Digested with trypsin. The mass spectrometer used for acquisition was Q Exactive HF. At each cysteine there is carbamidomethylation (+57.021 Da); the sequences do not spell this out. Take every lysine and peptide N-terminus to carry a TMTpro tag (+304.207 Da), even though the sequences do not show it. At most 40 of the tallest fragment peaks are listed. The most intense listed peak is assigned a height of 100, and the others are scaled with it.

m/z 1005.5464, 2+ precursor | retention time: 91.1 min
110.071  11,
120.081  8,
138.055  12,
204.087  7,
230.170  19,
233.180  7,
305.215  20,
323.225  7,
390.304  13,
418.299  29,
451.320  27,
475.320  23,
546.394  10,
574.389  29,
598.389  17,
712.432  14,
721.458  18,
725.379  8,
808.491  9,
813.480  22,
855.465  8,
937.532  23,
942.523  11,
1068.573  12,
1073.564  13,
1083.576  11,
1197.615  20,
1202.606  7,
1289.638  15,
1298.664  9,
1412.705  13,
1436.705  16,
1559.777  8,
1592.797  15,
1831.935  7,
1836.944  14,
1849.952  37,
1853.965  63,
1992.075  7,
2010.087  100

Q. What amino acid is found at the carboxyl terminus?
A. K = lysine.

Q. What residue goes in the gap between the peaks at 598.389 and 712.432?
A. Peak-to-peak difference 114.043; matches asparagine (N), residue mass 114.043.

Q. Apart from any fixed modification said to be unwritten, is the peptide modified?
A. None to report.

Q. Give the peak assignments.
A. 451.320 (y1 +K) | 598.389 (y2 +F) | 712.432 (y3 +N) | 813.480 (y4 +T) | 942.523 (y5 +E) | 1073.564 (y6 +M) | 1202.606 (y7 +E) | 1289.638 (y8 +S) | 1436.705 (y9 +F) | 1592.797 (y11 +GV) | 418.299 (b1 +L) | 475.320 (b2 +G) | 574.389 (b3 +V) | 721.458 (b4 +F) | 808.491 (b5 +S) | 937.532 (b6 +E) | 1068.573 (b7 +M) | 1197.615 (b8 +E) | 1298.664 (b9 +T) | 1412.705 (b10 +N) | 1559.777 (b11 +F) | 390.304 (a1) | 546.394 (a3) | 2010.087 (parent) | 120.081 (imm. F) | 305.215 (cleaved tag)

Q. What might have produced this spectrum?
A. LGVFSEMETNFK
Assignment confidence: very strong, 99%

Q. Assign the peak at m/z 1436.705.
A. What appears at m/z 1436.705 is y9, namely the last 9 residues (FSEMETNFK), charge 1+.